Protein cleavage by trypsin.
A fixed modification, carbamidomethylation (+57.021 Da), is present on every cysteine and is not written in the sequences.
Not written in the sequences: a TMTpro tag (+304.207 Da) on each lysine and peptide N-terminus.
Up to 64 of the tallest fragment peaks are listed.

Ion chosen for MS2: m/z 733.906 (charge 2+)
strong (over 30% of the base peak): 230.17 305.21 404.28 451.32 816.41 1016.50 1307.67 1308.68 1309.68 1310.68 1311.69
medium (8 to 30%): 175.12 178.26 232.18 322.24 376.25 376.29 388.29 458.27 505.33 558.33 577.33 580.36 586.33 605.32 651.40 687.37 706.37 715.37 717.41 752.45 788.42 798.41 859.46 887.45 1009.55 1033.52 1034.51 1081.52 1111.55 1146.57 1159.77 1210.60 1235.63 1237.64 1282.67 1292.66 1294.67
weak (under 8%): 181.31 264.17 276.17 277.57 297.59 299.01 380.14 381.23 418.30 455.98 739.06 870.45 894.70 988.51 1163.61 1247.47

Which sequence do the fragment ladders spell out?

The precursor has m/z 733.906 and charge 2+, which gives a neutral mass of 1465.797 Da.

y ladder, starting at 19.018 for water plus a proton, read from the C-terminus:
y1 451.32: +432.30 = K(+304.21)
y2 580.36: +129.04 = E
y3 651.40: +71.04 = A
y4 752.45: +101.05 = T
y6 1009.55: +257.10 = possibly A + W, or C(+57.02) + P, or E + Q
Gap from the last y ion to MH+: 457.25 = H(+15.99) with the terminal +304.21

b series, read from the N-terminus, starting from a proton (1.007):
b1 458.27: +457.26 = H(+15.99) with the terminal +304.21
b2 586.33: +128.06 = Q
b3 715.37: +129.04 = E
b4 816.41: +101.04 = T
b5 887.45: +71.04 = A
b6 1016.50: +129.05 = E
From the last b ion to the whole peptide (MH+, less water): 432.29 = K(+304.21)

Match = H(ox)QETAEK, mass (calc.) = 1465.802 Da.

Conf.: 90%
Interpreted peaks: 305.21 [tag ion], 451.32 [y1], 458.27 [b1], 558.33 [a2], 580.36 [y2], 586.33 [b2], 651.40 [y3], 687.37 [a3], 715.37 [b3], 752.45 [y4], 788.42 [a4], 798.41 [b4-H2O], 816.41 [b4], 859.46 [a5], 887.45 [b5], 988.51 [a6], 1009.55 [y6], 1016.50 [b6]